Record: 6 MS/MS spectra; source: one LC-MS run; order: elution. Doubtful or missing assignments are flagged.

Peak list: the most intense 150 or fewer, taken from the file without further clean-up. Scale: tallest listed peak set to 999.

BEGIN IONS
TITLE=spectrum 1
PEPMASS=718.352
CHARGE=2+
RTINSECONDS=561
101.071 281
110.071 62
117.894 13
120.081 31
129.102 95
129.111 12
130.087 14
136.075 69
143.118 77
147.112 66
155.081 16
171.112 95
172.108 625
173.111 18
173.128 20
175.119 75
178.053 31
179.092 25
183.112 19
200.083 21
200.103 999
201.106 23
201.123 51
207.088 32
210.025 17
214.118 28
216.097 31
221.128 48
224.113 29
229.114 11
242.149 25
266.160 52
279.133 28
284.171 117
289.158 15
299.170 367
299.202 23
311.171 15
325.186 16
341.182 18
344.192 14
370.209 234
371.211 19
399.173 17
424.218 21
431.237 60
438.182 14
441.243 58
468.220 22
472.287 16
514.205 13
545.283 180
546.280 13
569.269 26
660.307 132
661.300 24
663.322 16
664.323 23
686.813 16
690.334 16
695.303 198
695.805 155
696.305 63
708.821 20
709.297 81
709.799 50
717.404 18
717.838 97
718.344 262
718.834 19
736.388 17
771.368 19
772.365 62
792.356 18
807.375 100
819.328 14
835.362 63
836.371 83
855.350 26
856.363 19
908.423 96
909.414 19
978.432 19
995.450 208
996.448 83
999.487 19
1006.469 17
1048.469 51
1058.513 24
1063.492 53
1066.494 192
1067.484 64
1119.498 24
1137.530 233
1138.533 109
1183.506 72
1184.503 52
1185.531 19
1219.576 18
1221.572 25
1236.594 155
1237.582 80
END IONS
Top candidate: [Carbamidomethyl]-AAVAASTFDNFHK [70%]
Matched peaks:
| m/z | ion |
|---|---|
| 101.071 | a1 |
| 110.071 | Imm-H |
| 120.081 | Imm-F |
| 129.102 | y1-H2O |
| 130.087 | y1-NH3 |
| 143.118 | internal-AV-CO |
| 147.112 | y1 |
| 171.112 | internal-AV |
| 172.108 | a2 |
| 173.111 | a2 isotope |
| 200.103 | b2 |
| 201.106 | b2 isotope |
| 242.149 | internal-AVA |
| 266.160 | y2-H2O |
| 284.171 | y2 |
| 299.170 | b3 |
| 370.209 | b4 |
| 371.211 | b4 isotope |
| 399.173 | internal-NFH |
| 431.237 | y3 |
| 441.243 | b5 |
| 514.205 | internal-DNFH |
| 545.283 | y4 |
| 569.269 | y10++ |
| 660.307 | y5 |
| 807.375 | y6 |
| 908.423 | y7 |
| 978.432 | y8-NH3 |
| 995.450 | y8 |
| 996.448 | y8 isotope |
| 1066.494 | y9 |
| 1137.530 | y10 |
| 1138.533 | y10 isotope |
| 1219.576 | y11-NH3 |
| 1236.594 | y11 |

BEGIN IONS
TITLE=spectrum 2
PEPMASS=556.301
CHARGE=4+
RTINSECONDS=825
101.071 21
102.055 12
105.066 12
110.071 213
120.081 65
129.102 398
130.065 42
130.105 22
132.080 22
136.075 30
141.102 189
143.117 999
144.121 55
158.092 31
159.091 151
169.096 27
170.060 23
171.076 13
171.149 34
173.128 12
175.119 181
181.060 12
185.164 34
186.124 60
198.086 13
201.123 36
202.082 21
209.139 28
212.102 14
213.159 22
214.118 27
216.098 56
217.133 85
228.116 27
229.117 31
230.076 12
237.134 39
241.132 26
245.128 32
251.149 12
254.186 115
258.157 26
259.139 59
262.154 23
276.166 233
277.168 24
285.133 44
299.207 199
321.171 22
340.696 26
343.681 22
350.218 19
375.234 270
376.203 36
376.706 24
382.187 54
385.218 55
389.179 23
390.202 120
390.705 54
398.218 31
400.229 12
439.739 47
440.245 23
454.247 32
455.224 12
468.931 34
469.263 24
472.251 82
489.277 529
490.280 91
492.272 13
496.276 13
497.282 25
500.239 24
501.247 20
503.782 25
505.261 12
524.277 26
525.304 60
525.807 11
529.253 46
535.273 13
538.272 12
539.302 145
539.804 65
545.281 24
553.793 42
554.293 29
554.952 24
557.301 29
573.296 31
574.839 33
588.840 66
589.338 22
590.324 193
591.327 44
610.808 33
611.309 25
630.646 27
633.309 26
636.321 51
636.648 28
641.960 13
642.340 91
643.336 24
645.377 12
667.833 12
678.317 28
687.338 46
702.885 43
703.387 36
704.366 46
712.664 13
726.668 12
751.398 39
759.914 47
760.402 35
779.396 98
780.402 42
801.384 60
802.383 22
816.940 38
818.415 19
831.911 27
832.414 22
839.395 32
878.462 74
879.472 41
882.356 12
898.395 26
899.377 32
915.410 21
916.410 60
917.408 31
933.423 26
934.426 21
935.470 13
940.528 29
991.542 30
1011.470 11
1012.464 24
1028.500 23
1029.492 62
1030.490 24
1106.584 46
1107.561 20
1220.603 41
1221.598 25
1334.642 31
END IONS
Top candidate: [Carbamidomethyl]-IKPFHFIHVLDNNTNVTR [55%]; else IK[Carbamidomethyl]PFHFIHVLDNNTNVTR [15%]
Matched peaks, taking the likeliest candidate:
| m/z | ion |
|---|---|
| 110.071 | Imm-H |
| 120.081 | Imm-F |
| 141.102 | b2-H2O++ |
| 143.117 | a1 |
| 144.121 | a1 isotope |
| 158.092 | y1-NH3 |
| 173.128 | internal-VT-CO |
| 175.119 | y1 |
| 185.164 | internal-VL-CO |
| 186.124 | internal-NV-CO |
| 198.086 | internal-NT-H2O |
| 201.123 | internal-VT |
| 202.082 | internal-DN-CO |
| 209.139 | internal-HV-CO |
| 213.159 | internal-VL |
| 214.118 | internal-NV |
| 216.098 | internal-NT |
| 217.133 | internal-PF-CO |
| 229.117 | internal-LD |
| 230.076 | internal-DN |
| 237.134 | internal-HV |
| 245.128 | internal-PF |
| 251.149 | internal-IH |
| 258.157 | y2-H2O |
| 259.139 | y2-NH3 |
| 276.166 | y2 |
| 277.168 | y2 isotope |
| 285.133 | internal-FH |
| 299.207 | b2 |
| 340.696 | b5++ |
| 343.681 | y6-H2O++ |
| 350.218 | internal-IHV |
| 375.234 | y3 |
| 382.187 | internal-PFH |
| 398.218 | internal-HFI |
| 468.931 | b11+++ |
| 469.263 | b11+++ isotope |
| 472.251 | y4-NH3 |
| 489.277 | y4 |
| 490.280 | y4 isotope |
| 497.282 | internal-FIHV |
| 529.253 | internal-PFHF |
| 535.273 | internal-HFIH |
| 539.302 | b8++ |
| 539.804 | b8++ isotope |
| 545.281 | internal-FHFI |
| 573.296 | y10++ |
| 588.840 | b9++ |
| 589.338 | b9++ isotope |
| 590.324 | y5 |
| 591.327 | y5 isotope |
| 633.309 | y11-NH3++ |
| 642.340 | internal-PFHFI |
| 645.377 | b10++ |
| 687.338 | y6-NH3 |
| 702.885 | b11++ |
| 703.387 | b11++ isotope |
| 704.366 | y6 |
| 751.398 | b12-NH3++ |
| 759.914 | b12++ |
| 779.396 | internal-PFHFIH |
| 780.402 | internal-PFHFIH isotope |
| 801.384 | y7-NH3 |
| 802.383 | y7-NH3 isotope |
| 816.940 | b13++ |
| 818.415 | y7 |
| 831.911 | y14-NH3++ |
| 832.414 | y14-NH3++ isotope |
| 916.410 | y8-NH3 |
| 917.408 | y8-NH3 isotope |
| 933.423 | y8 |
| 934.426 | y8 isotope |
| 940.528 | b7 |
| 1028.500 | y9-H2O |
| 1029.492 | y9-NH3 |
| 1030.490 | y9-NH3 isotope |

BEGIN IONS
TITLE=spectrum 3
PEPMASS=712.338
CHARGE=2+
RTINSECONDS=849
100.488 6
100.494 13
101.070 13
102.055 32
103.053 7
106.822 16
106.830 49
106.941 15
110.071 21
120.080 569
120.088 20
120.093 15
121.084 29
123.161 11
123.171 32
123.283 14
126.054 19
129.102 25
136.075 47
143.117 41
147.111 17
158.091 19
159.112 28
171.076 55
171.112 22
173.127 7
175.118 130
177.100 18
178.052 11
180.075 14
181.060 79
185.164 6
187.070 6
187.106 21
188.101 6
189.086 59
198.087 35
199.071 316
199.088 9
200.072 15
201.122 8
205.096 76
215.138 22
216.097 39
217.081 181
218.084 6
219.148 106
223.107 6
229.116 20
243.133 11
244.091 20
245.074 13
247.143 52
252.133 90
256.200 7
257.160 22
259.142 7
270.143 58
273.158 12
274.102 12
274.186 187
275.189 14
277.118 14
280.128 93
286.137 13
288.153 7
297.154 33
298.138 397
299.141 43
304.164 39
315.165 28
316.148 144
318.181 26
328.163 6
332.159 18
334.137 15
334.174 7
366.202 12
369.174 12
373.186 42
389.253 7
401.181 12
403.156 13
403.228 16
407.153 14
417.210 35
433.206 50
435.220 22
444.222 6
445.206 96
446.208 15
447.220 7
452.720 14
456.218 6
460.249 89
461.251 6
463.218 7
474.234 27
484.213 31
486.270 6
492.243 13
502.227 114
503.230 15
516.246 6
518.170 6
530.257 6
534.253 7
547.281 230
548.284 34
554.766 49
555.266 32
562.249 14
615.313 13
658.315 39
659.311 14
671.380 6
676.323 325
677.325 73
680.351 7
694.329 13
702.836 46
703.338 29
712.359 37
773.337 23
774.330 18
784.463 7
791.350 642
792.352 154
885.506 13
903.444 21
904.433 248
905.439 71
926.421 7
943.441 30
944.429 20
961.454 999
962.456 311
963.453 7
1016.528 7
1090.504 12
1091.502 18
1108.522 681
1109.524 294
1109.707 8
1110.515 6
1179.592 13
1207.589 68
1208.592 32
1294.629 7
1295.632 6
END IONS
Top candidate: Q[Deamidated]SVFGLDESGEVR [99%]
Modified residues: deamidation on Q1
Matched peaks:
| m/z | ion |
|---|---|
| 102.055 | a1 |
| 120.080 | Imm-F |
| 121.084 | Imm-F isotope |
| 143.117 | internal-GL-CO |
| 158.091 | y1-NH3 |
| 159.112 | internal-SV-CO |
| 171.112 | internal-GL |
| 175.118 | y1 |
| 177.100 | internal-FG-CO |
| 187.070 | internal-GE |
| 187.106 | internal-SV |
| 189.086 | a2 |
| 199.071 | b2-H2O |
| 200.072 | b2-H2O isotope |
| 201.122 | internal-LD-CO |
| 205.096 | internal-FG |
| 217.081 | b2 |
| 218.084 | b2 isotope |
| 219.148 | internal-VF-CO |
| 229.116 | internal-LD |
| 245.074 | internal-DE |
| 247.143 | internal-VF |
| 257.160 | y2-NH3 |
| 274.102 | internal-ESG |
| 274.186 | y2 |
| 275.189 | y2 isotope |
| 286.137 | internal-GLD |
| 288.153 | a3 |
| 298.138 | b3-H2O |
| 299.141 | b3-H2O isotope |
| 304.164 | internal-VFG |
| 316.148 | b3 |
| 318.181 | internal-FGL |
| 334.174 | internal-SVF |
| 403.228 | y3 |
| 433.206 | internal-FGLD |
| 435.220 | a4 |
| 445.206 | b4-H2O |
| 446.208 | b4-H2O isotope |
| 452.720 | y8++ |
| 460.249 | y4 |
| 461.251 | y4 isotope |
| 463.218 | b4 |
| 502.227 | b5-H2O |
| 503.230 | b5-H2O isotope |
| 530.257 | y5-NH3 |
| 547.281 | y5 |
| 548.284 | y5 isotope |
| 554.766 | y10++ |
| 555.266 | y10++ isotope |
| 615.313 | b6-H2O |
| 658.315 | y6-H2O |
| 676.323 | y6 |
| 677.325 | y6 isotope |
| 773.337 | y7-H2O |
| 774.330 | y7-NH3 |
| 791.350 | y7 |
| 792.352 | y7 isotope |
| 904.433 | y8 |
| 905.439 | y8 isotope |
| 943.441 | y9-H2O |
| 944.429 | y9-NH3 |
| 961.454 | y9 |
| 962.456 | y9 isotope |
| 963.453 | y9 2nd isotope |
| 1090.504 | y10-H2O |
| 1091.502 | y10-NH3 |
| 1108.522 | y10 |
| 1109.524 | y10 isotope |
| 1207.589 | y11 |
| 1208.592 | y11 isotope |
| 1294.629 | y12 |
| 1295.632 | y12 isotope |

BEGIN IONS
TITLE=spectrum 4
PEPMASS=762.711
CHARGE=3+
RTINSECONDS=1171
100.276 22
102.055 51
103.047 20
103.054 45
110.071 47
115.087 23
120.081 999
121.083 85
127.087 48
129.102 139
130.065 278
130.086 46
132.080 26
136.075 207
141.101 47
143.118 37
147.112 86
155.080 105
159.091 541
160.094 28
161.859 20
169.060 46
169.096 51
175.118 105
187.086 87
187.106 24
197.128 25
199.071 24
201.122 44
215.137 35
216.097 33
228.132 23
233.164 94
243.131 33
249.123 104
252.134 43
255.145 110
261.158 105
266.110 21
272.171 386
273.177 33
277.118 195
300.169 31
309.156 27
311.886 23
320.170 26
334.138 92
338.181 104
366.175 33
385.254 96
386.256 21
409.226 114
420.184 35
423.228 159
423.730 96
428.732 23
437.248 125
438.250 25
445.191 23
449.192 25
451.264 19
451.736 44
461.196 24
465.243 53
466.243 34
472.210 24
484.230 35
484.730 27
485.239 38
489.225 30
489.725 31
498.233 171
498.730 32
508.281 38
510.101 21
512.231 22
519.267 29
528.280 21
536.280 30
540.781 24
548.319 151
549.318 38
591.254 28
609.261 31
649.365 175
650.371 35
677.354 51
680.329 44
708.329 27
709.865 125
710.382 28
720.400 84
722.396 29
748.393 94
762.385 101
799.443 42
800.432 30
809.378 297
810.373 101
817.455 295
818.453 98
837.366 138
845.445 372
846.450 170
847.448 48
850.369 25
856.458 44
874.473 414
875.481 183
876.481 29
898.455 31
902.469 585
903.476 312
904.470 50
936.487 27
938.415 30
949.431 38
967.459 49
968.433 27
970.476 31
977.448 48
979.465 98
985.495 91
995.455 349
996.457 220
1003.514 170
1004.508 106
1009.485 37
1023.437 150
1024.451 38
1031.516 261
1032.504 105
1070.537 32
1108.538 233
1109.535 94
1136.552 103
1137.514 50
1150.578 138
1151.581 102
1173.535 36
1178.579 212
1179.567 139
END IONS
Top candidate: VTHVAGDEWLFEGPAT[Formyl]YLPR [25%]
Matched peaks:
| m/z | ion |
|---|---|
| 102.055 | Imm-E |
| 110.071 | Imm-H |
| 120.081 | Imm-F |
| 121.083 | Imm-F isotope |
| 127.087 | internal-GP-CO |
| 136.075 | Imm-Y |
| 141.101 | internal-PA-CO |
| 155.080 | internal-GP |
| 159.091 | Imm-W |
| 160.094 | Imm-W isotope |
| 169.096 | internal-PA |
| 175.118 | y1 |
| 201.122 | b2 |
| 228.132 | internal-VAG |
| 233.164 | internal-LF-CO |
| 249.123 | internal-FE-CO |
| 255.145 | y2-NH3 |
| 261.158 | internal-LF |
| 272.171 | y2 |
| 273.177 | y2 isotope |
| 277.118 | internal-FE |
| 300.169 | internal-WL |
| 320.170 | b3-H2O |
| 334.138 | internal-FEG |
| 338.181 | b3 |
| 385.254 | y3 |
| 386.256 | y3 isotope |
| 423.228 | y7++ |
| 423.730 | y7++ isotope |
| 437.248 | b4 |
| 438.250 | b4 isotope |
| 451.736 | y8++ |
| 489.225 | b9-H2O++ |
| 489.725 | b9-H2O++ isotope |
| 498.233 | b9++ |
| 498.730 | b9++ isotope |
| 508.281 | b5 |
| 548.319 | y4 |
| 549.318 | y4 isotope |
| 677.354 | y5 |
| 680.329 | b7 |
| 748.393 | y6 |
| 809.378 | b8 |
| 845.445 | y7 |
| 846.450 | y7 isotope |
| 847.448 | y7 2nd isotope |
| 902.469 | y8 |
| 903.476 | y8 isotope |
| 967.459 | a9 |
| 977.448 | b9-H2O |
| 995.455 | b9 |
| 996.457 | b9 isotope |
| 1031.516 | y9 |
| 1108.538 | b10 |
| 1109.535 | b10 isotope |
| 1178.579 | y10 |

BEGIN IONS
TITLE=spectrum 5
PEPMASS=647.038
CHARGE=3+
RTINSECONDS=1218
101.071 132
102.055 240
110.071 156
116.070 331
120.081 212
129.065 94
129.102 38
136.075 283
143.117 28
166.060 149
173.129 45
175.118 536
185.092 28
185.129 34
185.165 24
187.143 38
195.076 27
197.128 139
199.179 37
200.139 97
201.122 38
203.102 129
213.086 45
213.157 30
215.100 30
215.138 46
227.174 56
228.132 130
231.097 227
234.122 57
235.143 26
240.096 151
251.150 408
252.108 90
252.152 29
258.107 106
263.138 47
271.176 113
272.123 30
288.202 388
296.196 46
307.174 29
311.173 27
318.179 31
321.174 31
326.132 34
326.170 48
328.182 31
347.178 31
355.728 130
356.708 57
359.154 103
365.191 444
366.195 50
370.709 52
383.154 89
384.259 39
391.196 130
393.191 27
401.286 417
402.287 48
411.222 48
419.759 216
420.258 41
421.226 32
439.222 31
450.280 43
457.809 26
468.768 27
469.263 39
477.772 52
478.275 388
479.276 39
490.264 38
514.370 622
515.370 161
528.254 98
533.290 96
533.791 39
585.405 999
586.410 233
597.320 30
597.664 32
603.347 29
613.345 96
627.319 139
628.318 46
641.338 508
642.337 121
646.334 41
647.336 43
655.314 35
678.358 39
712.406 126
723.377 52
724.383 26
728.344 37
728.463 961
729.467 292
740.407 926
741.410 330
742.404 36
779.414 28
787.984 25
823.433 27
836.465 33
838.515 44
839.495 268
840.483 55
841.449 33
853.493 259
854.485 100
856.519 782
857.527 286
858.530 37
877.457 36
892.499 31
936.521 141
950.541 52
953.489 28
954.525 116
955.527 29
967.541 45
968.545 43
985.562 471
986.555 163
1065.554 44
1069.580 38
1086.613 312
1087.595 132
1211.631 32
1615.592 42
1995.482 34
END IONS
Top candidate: IHNIYVLTEQE[Methyl]ALLLR [90%]
Modified residues: methylation on E11
Matched peaks:
| m/z | ion |
|---|---|
| 101.071 | Imm-Q |
| 102.055 | Imm-E |
| 110.071 | Imm-H |
| 136.075 | Imm-Y |
| 175.118 | y1 |
| 185.129 | internal-AL |
| 185.165 | internal-VL-CO |
| 187.143 | internal-LT-CO |
| 197.128 | internal-LT-H2O |
| 199.179 | internal-LL-CO |
| 200.139 | internal-NI-CO |
| 203.102 | internal-TE-CO |
| 213.086 | internal-TE-H2O |
| 213.157 | internal-VL |
| 215.100 | internal-E[Methyl]A |
| 215.138 | internal-LT |
| 227.174 | internal-LL |
| 228.132 | internal-NI |
| 231.097 | internal-TE |
| 235.143 | internal-YV-CO |
| 240.096 | internal-EQ-H2O |
| 251.150 | b2 |
| 252.108 | internal-HN |
| 252.152 | b2 isotope |
| 258.107 | internal-EQ |
| 263.138 | internal-YV |
| 271.176 | y2-NH3 |
| 272.123 | internal-QE[Methyl] |
| 288.202 | y2 |
| 321.174 | b5++ |
| 347.178 | b3-H2O |
| 355.728 | y6-H2O++ |
| 359.154 | internal-TEQ |
| 365.191 | b3 |
| 366.195 | b3 isotope |
| 370.709 | b6++ |
| 384.259 | y3-NH3 |
| 391.196 | internal-NIY |
| 401.286 | y3 |
| 402.287 | y3 isotope |
| 419.759 | y7-H2O++ |
| 420.258 | y7-H2O++ isotope |
| 450.280 | a4 |
| 468.768 | b8-H2O++ |
| 469.263 | b8-NH3++ |
| 477.772 | b8++ |
| 478.275 | b4 |
| 479.276 | b4 isotope |
| 490.264 | internal-NIYV |
| 514.370 | y4 |
| 515.370 | y4 isotope |
| 528.254 | internal-HNIY |
| 533.290 | b9-H2O++ |
| 533.791 | b9-H2O++ isotope |
| 585.405 | y5 |
| 586.410 | y5 isotope |
| 597.320 | b10-H2O++ |
| 613.345 | a5 |
| 641.338 | b5 |
| 642.337 | b5 isotope |
| 723.377 | b6-NH3 |
| 724.383 | b6-NH3 isotope |
| 728.463 | y6 |
| 729.467 | y6 isotope |
| 740.407 | b6 |
| 741.410 | b6 isotope |
| 836.465 | b7-NH3 |
| 838.515 | y7-H2O |
| 839.495 | y7-NH3 |
| 853.493 | b7 |
| 856.519 | y7 |
| 857.527 | y7 isotope |
| 858.530 | y7 2nd isotope |
| 936.521 | b8-H2O |
| 985.562 | y8 |
| 1069.580 | y9-NH3 |
| 1086.613 | y9 |
| 1211.631 | b10 |

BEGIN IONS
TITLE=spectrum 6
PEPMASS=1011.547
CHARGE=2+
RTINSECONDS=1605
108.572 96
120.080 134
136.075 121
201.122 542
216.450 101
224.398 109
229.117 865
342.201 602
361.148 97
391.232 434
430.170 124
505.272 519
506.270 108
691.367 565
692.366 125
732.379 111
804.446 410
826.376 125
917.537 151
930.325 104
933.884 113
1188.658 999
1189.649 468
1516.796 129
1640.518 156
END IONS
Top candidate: DIIYTNIGDVLISVNPFK with an M+1 precursor [55%]; else DIIYTN[Deamidated]IGDVLISVNPFK [35%]
Matched peaks, taking the likeliest candidate:
| m/z | ion |
|---|---|
| 120.080 | Imm-F |
| 136.075 | Imm-Y |
| 201.122 | a2 |
| 229.117 | b2 |
| 342.201 | b3 |
| 391.232 | y3 |
| 505.272 | b4 |
| 691.367 | y6 |
| 692.366 | y6 isotope |
| 804.446 | y7 |
| 917.537 | y8 |
| 1188.658 | y11 |
| 1516.796 | b14 |

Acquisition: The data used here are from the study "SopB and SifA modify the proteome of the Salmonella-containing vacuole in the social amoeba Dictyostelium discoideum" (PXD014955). Species listed for the study: Dictyostelium discoideum and Salmonella enterica subsp. enterica serovar Typhimurium str. 14028S. Vacuole-enriched fractions run on NuPAGE 4-12% gel, each lane cut into 10 slices, reduced, alkylated, in-gel trypsin digestion, C18 desalting; nano-LC (EASY-nLC 1000, 15 cm C18, 30 min gradient) on Q Exactive Plus, DDA top-10 HCD. The sample: fraction: gel slice 3. Digest: trypsin. Fragmentation | HCD.